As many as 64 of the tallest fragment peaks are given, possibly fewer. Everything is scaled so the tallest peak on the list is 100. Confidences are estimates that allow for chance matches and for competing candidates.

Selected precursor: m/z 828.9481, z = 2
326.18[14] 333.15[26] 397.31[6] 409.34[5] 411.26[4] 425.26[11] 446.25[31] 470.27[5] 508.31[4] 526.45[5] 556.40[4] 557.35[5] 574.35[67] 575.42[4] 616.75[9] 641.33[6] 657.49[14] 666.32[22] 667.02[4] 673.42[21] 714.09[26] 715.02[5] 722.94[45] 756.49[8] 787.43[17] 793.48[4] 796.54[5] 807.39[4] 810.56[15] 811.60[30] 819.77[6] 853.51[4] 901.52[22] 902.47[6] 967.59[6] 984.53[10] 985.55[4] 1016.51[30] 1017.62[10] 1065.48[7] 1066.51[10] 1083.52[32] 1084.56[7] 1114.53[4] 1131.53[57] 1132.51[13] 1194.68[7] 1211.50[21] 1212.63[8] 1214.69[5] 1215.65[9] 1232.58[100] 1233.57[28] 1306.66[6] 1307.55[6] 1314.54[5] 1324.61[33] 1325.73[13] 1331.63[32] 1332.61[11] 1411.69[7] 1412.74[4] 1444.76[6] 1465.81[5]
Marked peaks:
b3: 326.18
y3: 333.15
a4: 397.31
b4: 425.26
y4: 446.25
b5-H2O: 508.31
b5: 526.45
y5-H2O: 556.40
y5: 574.35
y5 M+1: 575.42
y11^2+: 616.75
b6: 641.33
y12-H2O^2+: 657.49
y12^2+: 666.32
y6: 673.42
y13-H2O^2+: 714.09
y13^2+: 722.94
b7: 756.49
y7: 787.43
b8-NH3: 853.51
y8: 901.52
y8 M+1: 902.47
b9-NH3: 967.59
b9: 984.53
b9 M+1: 985.55
y9: 1016.51
y9 M+1: 1017.62
b10-H2O: 1065.48
b10-NH3: 1066.51
b10: 1083.52
b10 M+1: 1084.56
y10-NH3: 1114.53
y10: 1131.53
y10 M+1: 1132.51
b11-NH3: 1194.68
b11: 1211.50
b11 M+1: 1212.63
y11-H2O: 1214.69
y11: 1232.58
y11 M+1: 1233.57
b12-H2O: 1306.66
y12-NH3: 1314.54
b12: 1324.61
b12 M+1: 1325.73
y12: 1331.63
y12 M+1: 1332.61
b13: 1411.69
b13 M+1: 1412.74
y13: 1444.76
b14-NH3: 1465.81
Peptide: VLIVTDDNNVQLSAR
Certainty: near certain, 99%
Mass error: -1.6 ppm; Intensity explained: 89%; Backbone bonds with an ion: 12 of 14; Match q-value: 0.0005; Precursor neutral mass: 1655.882 Da

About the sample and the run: Proteins were digested with trypsin. Instrument = LTQ Orbitrap Velos; fragmentation = CID. Fragment masses are of low resolution, good to about 0.5 m/z.